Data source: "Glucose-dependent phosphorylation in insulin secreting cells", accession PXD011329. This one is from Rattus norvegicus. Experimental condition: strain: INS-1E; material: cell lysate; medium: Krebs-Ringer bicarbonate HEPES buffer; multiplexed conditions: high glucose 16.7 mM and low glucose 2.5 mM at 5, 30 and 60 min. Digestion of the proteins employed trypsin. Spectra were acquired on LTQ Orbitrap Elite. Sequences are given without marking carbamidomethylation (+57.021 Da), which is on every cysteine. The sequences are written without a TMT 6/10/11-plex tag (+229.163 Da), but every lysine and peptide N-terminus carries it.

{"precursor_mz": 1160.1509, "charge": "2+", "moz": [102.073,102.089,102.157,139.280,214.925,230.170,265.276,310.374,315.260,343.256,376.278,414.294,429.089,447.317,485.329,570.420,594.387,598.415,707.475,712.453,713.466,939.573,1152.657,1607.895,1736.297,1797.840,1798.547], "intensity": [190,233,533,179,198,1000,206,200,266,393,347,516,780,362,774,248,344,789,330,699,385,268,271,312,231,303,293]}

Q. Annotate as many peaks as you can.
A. cleaved tag = 230.17, a1 = 315.26, b1 = 343.26, y1 = 376.28, b2 = 414.29, y2 = 447.32, b3 = 485.33, a4 = 570.42, y3 = 594.39, b4 = 598.42, y4 = 707.48, b5 = 712.45

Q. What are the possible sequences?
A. LAALNPESNTSGLDIFAK, high, 99%

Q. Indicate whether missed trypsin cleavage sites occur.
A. No missed cleavages.

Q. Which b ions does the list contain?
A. b1, b2, b3, b4 and b5.